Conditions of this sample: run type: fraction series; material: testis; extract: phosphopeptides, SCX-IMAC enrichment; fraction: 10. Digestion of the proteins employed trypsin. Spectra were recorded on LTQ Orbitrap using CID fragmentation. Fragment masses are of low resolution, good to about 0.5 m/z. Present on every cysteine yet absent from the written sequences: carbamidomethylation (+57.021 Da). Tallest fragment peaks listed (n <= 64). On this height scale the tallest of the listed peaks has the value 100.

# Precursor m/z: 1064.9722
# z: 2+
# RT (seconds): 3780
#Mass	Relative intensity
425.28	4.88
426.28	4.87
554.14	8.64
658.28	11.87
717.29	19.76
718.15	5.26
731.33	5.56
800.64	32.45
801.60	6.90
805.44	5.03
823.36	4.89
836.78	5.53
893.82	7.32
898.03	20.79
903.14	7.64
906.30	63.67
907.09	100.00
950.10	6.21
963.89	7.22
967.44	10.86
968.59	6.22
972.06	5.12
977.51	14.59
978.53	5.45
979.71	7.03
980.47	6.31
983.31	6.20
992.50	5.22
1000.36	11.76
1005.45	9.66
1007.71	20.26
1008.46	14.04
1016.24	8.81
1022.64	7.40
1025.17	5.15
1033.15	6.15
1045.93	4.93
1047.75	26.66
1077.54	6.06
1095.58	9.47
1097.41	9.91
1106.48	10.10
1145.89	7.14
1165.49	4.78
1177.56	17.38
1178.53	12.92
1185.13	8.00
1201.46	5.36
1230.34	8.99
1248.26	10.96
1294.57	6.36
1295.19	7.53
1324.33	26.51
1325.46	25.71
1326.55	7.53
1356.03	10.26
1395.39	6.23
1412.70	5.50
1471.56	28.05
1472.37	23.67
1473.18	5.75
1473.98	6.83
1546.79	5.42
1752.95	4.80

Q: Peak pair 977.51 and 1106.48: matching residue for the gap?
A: The residue mass of glutamate (E) is 129.04, which matches the gap of 128.97.

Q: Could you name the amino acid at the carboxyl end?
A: Arginine, symbol R.

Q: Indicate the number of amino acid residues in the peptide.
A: The peptide is 17 residues long.

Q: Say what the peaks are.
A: 906.30: y14^2 | 800.64: y12^2 | 1471.56: y11 | 1472.37: y11 13C | 1007.71: y16^2 | 717.29: y5 | 1177.56: y9 | 977.51: y7 | 1178.53: y9 13C | 658.28: b6 | 1106.48: y8 | 1005.45: b9-H2O | 554.14: y4 | 963.89: y15^2 | 1412.70: b12 | 978.53: y7 13C | 718.15: y5 13C | 805.44: b7 | 425.28: y3

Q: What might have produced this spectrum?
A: DSDPDKFFAEFIYEYSR - fairly high

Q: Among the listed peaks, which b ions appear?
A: b6, b7 and b12.

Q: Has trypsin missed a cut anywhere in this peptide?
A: 1 altogether: after K6.

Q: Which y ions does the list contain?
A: y3, y4, y5, y7, y8, y9, y11, y12, y14, y15 and y16.